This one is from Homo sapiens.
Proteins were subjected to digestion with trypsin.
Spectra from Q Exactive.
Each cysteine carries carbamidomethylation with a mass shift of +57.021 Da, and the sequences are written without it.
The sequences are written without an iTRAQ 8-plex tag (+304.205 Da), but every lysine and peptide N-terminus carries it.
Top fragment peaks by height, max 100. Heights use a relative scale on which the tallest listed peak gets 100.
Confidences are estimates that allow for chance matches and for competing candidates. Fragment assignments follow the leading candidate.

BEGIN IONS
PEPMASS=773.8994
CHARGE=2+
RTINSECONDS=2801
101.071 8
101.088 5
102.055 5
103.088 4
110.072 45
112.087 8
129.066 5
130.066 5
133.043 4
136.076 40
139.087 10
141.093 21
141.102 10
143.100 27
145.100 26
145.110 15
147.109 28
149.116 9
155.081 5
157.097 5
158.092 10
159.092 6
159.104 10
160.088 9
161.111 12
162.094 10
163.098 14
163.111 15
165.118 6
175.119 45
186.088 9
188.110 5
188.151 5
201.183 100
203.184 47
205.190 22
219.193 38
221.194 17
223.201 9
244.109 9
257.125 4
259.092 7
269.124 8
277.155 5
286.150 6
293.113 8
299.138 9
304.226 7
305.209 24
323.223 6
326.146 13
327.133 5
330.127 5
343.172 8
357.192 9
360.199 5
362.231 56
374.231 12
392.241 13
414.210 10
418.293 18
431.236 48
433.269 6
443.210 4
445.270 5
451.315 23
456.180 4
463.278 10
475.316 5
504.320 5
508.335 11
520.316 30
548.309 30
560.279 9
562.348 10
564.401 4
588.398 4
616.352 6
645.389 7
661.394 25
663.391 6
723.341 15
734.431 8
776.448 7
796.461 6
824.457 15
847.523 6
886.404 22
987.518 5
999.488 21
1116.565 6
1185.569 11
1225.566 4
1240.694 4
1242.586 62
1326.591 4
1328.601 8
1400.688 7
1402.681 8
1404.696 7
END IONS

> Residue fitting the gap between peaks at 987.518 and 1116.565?
For a gap of 129.047, the match is glutamate (E), with residue mass 129.043.

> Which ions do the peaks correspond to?
175.12 is y1, 360.20 is y3, 431.24 is y4, 560.28 is y5, 723.34 is y6, 886.40 is y7, 999.49 is y8, 1185.57 is y9, 362.23 is b1, 548.31 is b2, 661.39 is b3, 824.46 is b4, 987.52 is b5, 1116.57 is b6, 158.09 is y1-17, 286.15 is y2-17, 343.17 is y3-17, 414.21 is y4-17, 520.32 is a2, 796.46 is a4, 257.13 is int(AGQ), 101.07 is imm. Q, 102.06 is imm. E, 112.09 is imm. R-17, 136.08 is imm. Y, 159.09 is imm. W

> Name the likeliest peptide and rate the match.
GWLYYEAGQR, 0.99

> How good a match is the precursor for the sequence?
The expected m/z is 773.9014, making the error -2.6 ppm.

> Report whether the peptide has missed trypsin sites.
No missed sites.

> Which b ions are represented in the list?
b1, b2, b3, b4, b5 and b6.

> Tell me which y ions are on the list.
y1, y3, y4, y5, y6, y7, y8 and y9.